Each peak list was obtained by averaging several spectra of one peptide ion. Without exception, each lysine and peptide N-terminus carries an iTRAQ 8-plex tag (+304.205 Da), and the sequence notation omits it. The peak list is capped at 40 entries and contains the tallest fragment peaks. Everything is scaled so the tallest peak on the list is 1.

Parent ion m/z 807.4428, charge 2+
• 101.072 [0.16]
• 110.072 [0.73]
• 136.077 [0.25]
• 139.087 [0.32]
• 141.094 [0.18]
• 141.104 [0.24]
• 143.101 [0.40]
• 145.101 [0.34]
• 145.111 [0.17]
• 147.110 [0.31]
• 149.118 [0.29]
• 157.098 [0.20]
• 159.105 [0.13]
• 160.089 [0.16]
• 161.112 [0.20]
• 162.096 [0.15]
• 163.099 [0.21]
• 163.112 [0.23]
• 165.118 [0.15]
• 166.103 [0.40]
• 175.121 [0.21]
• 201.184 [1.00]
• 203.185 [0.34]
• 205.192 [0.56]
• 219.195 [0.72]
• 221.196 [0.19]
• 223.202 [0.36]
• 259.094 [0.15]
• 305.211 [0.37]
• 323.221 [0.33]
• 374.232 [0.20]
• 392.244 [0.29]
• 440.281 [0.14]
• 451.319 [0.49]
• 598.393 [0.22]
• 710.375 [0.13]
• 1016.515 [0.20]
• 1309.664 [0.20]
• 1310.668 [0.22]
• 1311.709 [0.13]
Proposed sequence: SFGSFADFK (90%)
Theoretical neutral mass: 1612.8711 Da
Bond coverage: 3 of 8
Taxon: Escherichia coli
Order not fixed by the main ion series: F2-D7
Assigned peaks:
451.319	y1+
598.393	y2+
392.244	b1+
1016.515	b7+
305.211	cleaved tag

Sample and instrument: Taxon: Escherichia coli. The peptide ions were fragmented by HCD.